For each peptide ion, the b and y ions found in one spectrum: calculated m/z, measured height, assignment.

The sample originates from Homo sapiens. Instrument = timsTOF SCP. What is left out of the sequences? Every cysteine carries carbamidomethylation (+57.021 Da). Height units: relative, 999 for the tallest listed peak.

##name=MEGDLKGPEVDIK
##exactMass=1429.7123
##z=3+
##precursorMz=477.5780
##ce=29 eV
Peak m/z	norm. int.	Ion
443.256	999	y8^2
585.822	744	y11^2
499.798	705	y9^2
757.409	660	y7
557.311	611	y10^2
260.197	566	y2
261.090	555	b2
375.224	527	y3
650.343	511	y12^2
885.504	500	y8
474.292	483	y4
700.388	455	y6
433.139	405	b4
603.335	328	y5
350.697	289	y6^2
828.392	200	b8

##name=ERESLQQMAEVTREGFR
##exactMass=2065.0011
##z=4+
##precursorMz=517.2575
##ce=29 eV
Peak m/z	norm. int.	Ion
615.310	999	b5
532.778	763	y9^2
502.226	741	b4
598.298	678	y10^2
436.217	645	b7^2
662.327	540	y11^2
664.353	508	y5
308.158	434	b5^2
743.368	420	b6
508.251	395	y4
372.188	343	b6^2
871.427	329	b7
286.151	327	b2
497.259	307	y8^2
379.209	302	y3
432.738	291	y7^2
383.204	247	y6^2
726.357	244	y12^2
1064.548	241	y9
415.194	220	b3

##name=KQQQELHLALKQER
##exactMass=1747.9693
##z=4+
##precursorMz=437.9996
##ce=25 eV
Peak m/z	norm. int.	Ion
280.661	999	y4^2
497.793	807	y8^2
432.220	694	y3
755.405	638	b6
857.520	525	y7
673.399	395	y5